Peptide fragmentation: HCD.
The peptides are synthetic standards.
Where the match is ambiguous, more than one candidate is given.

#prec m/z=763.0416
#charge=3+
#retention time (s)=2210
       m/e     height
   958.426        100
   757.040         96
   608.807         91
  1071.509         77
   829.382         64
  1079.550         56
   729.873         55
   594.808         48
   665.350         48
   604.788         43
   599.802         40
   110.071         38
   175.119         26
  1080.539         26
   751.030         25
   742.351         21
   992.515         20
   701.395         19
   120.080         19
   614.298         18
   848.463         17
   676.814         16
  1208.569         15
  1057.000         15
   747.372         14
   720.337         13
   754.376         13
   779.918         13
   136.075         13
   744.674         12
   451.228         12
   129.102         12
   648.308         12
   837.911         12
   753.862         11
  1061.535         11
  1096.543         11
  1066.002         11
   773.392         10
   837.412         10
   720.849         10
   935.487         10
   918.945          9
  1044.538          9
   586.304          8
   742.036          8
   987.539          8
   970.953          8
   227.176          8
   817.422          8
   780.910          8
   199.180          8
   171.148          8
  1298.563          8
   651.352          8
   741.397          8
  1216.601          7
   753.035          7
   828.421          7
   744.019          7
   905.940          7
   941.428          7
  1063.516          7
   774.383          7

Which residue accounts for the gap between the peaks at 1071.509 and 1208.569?
The gap amounts to 137.060; the matching residue is histidine (H) at residue mass 137.059.

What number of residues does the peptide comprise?
Number of residues: 20.

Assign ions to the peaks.
H immonium 110.071, F immonium 120.080, Y immonium 136.075, y1 175.119, y3 451.228, b12-H2O²⁺ 599.802, y9²⁺ 604.788, b12²⁺ 608.807, y4 614.298, y10²⁺ 648.308, b13²⁺ 665.350, y11²⁺ 676.814, b7 701.395, y12²⁺ 720.337, b14²⁺ 729.873, y5 742.351, parent-H2O³⁺ 757.040, b15²⁺ 773.392, b16-H2O²⁺ 828.421, y6 829.382, b16²⁺ 837.412, b16²⁺ M+1 837.911, b8 848.463, b17²⁺ 918.945, b9 935.487, y7 958.426, b10 992.515, b19²⁺ 1057.000, b11-H2O 1061.535, y19²⁺ 1066.002, y8 1071.509, b11 1079.550, y9 1208.569, b12 1216.601

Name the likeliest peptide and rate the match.
* RLSISSGFSGSHLESQYFER (0.99)